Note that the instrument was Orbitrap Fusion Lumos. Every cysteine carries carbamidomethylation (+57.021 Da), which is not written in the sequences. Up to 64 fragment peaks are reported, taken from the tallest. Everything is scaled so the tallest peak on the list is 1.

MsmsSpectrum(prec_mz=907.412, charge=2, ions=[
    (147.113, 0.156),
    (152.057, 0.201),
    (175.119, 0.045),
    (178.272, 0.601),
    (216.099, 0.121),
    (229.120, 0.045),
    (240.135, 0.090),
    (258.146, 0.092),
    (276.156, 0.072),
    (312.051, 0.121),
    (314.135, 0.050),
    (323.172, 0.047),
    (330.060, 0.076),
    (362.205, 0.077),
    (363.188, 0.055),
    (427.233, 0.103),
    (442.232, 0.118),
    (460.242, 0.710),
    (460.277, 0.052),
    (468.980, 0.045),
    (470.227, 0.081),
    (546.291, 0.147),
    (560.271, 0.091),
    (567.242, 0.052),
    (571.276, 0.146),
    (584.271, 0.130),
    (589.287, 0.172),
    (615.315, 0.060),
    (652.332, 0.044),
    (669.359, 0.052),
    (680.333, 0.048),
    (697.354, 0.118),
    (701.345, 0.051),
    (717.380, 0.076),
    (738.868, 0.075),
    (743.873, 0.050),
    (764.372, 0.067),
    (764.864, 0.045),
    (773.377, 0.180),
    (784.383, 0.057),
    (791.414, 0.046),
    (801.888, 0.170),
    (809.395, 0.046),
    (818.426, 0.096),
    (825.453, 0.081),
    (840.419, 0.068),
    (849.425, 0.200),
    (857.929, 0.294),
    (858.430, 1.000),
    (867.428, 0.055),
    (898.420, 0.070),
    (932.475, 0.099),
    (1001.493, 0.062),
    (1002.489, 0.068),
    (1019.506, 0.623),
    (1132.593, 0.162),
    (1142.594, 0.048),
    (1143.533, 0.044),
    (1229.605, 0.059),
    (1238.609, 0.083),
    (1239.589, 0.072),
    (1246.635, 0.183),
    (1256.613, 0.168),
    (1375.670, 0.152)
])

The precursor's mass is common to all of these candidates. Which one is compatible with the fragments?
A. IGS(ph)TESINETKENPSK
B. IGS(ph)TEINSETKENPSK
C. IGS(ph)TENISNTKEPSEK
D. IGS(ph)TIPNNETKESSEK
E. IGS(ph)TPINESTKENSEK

Answer: C
Matches among the b and y ions: 5 for A, 6 for B, 13 for C, 5 for D and 5 for E.

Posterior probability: 98%
Fragment ions:
147.113,y1
276.156,y2
363.188,y3
460.242,y4
589.287,y5
717.380,y6
818.426,y7
932.475,y8
1019.506,y9
1132.593,y10
1246.635,y11
1375.670,y12
738.868,y13^2
258.146,y2-H2O
442.232,y4-H2O
571.276,y5-H2O
1001.493,y9-H2O
1002.489,y9-NH3
1229.605,y11-NH3
615.315,y11-NH3^2
773.377,y14-H3PO4^2
801.888,y15-H3PO4^2
240.135,b3-H3PO4
470.227,b5-H3PO4
584.271,b6-H3PO4
697.354,b7-H3PO4
784.383,b8-H3PO4
1256.613,b12-H3PO4
858.430,precursor-H3PO4^2
898.420,precursor-H2O^2
216.099,int. NT
314.135,int. EPS